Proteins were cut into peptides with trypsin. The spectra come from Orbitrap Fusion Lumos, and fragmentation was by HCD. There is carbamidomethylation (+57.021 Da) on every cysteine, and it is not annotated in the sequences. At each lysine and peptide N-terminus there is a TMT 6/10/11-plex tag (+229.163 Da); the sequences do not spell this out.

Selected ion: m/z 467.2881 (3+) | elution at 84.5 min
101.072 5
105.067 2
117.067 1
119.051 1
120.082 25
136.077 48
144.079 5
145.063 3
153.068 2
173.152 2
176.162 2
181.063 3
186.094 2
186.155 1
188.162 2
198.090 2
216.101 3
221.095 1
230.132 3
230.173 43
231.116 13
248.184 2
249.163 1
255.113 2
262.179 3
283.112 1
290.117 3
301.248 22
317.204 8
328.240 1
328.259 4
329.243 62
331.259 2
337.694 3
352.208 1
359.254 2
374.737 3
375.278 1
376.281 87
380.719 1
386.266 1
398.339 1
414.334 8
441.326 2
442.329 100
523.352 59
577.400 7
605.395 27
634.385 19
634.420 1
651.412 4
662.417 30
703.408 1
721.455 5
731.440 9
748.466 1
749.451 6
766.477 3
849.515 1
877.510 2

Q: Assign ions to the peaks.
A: 101.07 = imm Q | 117.07 = internal GS-CO | 120.08 = imm F | 136.08 = imm Y | 145.06 = internal GS | 198.09 = internal SQ-H2O | 216.10 = internal SQ | 221.10 = internal YG | 230.17 = cleaved tag | 262.18 = y2++ | 301.25 = a1+ | 329.24 = b1+ | 359.25 = y1-NH3+ | 376.28 = y1+ | 414.33 = a2+ | 442.33 = b2+ | 523.35 = y2+ | 577.40 = a3+ | 605.40 = b3+ | 634.39 = y3-NH3+ | 634.42 = a4+ | 651.41 = y3+ | 662.42 = b4+ | 721.46 = a5+ | 731.44 = b5-H2O+ | 749.45 = b5+ | 849.52 = a6+ | 877.51 = b6+

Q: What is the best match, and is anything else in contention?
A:
  VLYGSQFK (near certain)

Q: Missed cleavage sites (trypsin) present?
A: No missed sites.

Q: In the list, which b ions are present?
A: b1, b2, b3, b4, b5 and b6.

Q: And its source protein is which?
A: 2-hydroxyglutaryl-CoA dehydratase D-component (Dhaf_3912, B8FSD9), residues 201 to 208.

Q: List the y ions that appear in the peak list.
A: y1, y2 and y3.